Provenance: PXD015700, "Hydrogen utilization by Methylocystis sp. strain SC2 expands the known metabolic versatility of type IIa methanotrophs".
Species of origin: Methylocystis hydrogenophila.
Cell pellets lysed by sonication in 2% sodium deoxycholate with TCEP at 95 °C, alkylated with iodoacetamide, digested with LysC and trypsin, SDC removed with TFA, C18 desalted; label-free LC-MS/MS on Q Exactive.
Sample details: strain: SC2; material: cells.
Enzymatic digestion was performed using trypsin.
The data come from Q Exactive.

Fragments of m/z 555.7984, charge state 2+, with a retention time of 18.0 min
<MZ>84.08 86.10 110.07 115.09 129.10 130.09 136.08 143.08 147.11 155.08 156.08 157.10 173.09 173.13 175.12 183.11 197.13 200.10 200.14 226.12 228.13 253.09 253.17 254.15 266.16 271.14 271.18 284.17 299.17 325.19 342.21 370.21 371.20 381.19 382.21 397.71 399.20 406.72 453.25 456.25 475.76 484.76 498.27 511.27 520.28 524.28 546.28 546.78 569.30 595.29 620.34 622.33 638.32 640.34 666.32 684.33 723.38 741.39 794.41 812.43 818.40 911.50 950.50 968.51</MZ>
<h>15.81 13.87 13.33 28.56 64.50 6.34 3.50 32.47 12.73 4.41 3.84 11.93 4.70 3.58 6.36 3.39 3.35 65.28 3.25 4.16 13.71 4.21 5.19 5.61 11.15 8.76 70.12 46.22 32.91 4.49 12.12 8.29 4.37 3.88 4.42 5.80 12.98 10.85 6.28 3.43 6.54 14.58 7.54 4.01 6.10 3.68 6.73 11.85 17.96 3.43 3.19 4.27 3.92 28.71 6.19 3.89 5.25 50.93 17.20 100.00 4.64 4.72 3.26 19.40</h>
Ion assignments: 147.11 is y1 +K, 284.17 is y2 +H, 399.20 is y3 +D, 498.27 is y4 +V, 569.30 is y5 +A, 640.34 is y6 +A, 741.39 is y7 +T, 371.20 is y7^2, 812.43 is y8 +A, 406.72 is y8^2, 911.50 is y9 +V, 456.25 is y9^2, 968.51 is y10 +G, 484.76 is y10^2, 520.28 is y11^2 +A, 143.08 is b2 +AA, 200.10 is b3 +G, 299.17 is b4 +V, 370.21 is b5 +A, 129.10 is y1-H2O, 130.09 is y1-NH3, 266.16 is y2-H2O, 381.19 is y3-H2O, 622.33 is y6-H2O, 723.38 is y7-H2O, 794.41 is y8-H2O, 397.71 is y8-H2O^2, 950.50 is y10-H2O, 475.76 is y10-H2O^2, 511.27 is y11-H2O^2, 453.25 is b6-H2O, 524.28 is b7-H2O, 115.09 is a2, 271.18 is a4, 342.21 is a5, 155.08 is int(AT-H2O), 157.10 is int(GV), 173.09 is int(AT), 228.13 is int(AGV), 253.09 is int(DH), 84.08 is immonium K-NH3, 110.07 is immonium H
Candidate: AAGVATAAVDHK - almost certain, 99%
Modifications: none
Precursor mass error: -0.6 ppm
Residues whose order the peaks leave open: none